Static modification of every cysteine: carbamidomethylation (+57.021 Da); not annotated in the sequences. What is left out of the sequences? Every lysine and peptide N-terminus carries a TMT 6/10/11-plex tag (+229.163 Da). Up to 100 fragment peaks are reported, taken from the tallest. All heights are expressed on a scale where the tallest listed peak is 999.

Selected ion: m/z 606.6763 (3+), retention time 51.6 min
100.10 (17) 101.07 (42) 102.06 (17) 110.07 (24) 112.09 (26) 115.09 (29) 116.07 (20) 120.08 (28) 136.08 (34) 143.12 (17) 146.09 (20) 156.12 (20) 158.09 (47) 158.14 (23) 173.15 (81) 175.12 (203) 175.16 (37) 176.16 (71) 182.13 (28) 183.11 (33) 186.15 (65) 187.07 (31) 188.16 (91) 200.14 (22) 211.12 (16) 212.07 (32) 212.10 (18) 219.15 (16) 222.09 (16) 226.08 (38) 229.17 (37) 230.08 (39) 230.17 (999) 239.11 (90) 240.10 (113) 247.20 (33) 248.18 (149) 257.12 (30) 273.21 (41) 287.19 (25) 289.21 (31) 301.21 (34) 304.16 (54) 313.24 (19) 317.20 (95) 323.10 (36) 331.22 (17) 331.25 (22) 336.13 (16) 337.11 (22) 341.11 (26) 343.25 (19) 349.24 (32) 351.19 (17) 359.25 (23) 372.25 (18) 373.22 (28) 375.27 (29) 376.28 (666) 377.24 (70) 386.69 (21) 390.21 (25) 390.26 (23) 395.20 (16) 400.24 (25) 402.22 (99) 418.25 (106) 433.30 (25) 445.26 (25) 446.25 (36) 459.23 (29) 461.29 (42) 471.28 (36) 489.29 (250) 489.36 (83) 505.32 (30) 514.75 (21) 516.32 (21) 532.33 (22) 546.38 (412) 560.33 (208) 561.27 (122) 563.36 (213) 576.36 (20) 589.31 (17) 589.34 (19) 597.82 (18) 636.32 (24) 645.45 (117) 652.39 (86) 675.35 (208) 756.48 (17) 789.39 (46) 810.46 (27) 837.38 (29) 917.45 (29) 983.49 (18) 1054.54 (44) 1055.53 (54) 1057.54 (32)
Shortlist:
  STAADNQQQVGIK	confident, 99%
PTMs: only the fixed ones
Explained intensity: 52%
Cleavages seen: 11 of 12
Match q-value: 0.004
Protein match: Heat shock protein 70 (EHUX00137_LOCUS36854, A0A7S3TEA1)
Location: 25-37
Taxon: Emiliania huxleyi
Precursor neutral mass: 1817.007 Da
Cleavage: one end was not made by the enzyme
Residues the ladder does not order: none
Annotated peaks: 101.07 [immonium Q], 230.17 [cleaved tag], 289.21 [a_1], 317.20 [b_1], 359.25 [y_1-NH3], 376.28 [y_1], 390.26 [a_2], 400.24 [b_2-H2O], 418.25 [b_2], 461.29 [a_3], 471.28 [b_3-H2O], 489.29 [b_3], 489.36 [y_2], 532.33 [a_4], 546.38 [y_3], 560.33 [b_4], 645.45 [y_4], 675.35 [b_5], 756.48 [y_5-NH3], 789.39 [b_6], 917.45 [b_7]

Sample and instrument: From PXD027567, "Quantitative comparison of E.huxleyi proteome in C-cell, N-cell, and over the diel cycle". The biological source of the sample is Emiliania huxleyi. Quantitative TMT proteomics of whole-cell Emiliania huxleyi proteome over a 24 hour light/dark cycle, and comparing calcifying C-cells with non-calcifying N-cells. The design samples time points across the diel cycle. The digest was prepared with trypsin. Mass spectrometer Q Exactive HF, fragmentation HCD.